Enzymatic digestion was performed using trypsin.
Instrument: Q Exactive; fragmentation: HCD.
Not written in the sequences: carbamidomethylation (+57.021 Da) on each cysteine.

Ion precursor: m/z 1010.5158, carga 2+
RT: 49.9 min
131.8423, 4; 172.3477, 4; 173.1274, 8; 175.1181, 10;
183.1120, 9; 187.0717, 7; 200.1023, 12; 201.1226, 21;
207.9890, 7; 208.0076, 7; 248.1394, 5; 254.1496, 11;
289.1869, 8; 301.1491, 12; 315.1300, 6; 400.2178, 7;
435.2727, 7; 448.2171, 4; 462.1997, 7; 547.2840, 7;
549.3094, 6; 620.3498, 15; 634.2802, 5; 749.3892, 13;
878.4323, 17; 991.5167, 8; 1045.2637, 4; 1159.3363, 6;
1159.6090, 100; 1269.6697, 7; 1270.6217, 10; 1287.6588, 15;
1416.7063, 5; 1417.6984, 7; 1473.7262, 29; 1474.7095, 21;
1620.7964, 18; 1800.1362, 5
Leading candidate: VTAQFGEQPALEEANFIR 99%
Calculated mass: 2019.0062 Da | Share of listed intensity explained: 80% | Measured neutral mass: 2019.017 Da
Annotation: {"175.1181": "y1", "435.2727": "y3", "549.3094": "y4", "620.3498": "y5", "749.3892": "y6", "878.4323": "y7", "991.5167": "y8", "1159.6090": "y10", "1287.6588": "y11", "1416.7063": "y12", "1473.7262": "y13", "1620.7964": "y14", "201.1226": "b2", "400.2178": "b4", "547.2840": "b5", "183.1120": "b2-H2O", "254.1496": "b3-H2O", "173.1274": "a2", "187.0717": "GE internal", "200.1023": "AQ internal", "301.1491": "TAQ internal", "315.1300": "GEQ internal", "448.2171": "TAQF internal", "462.1997": "QFGE internal", "1417.6984": "y12 M+1"}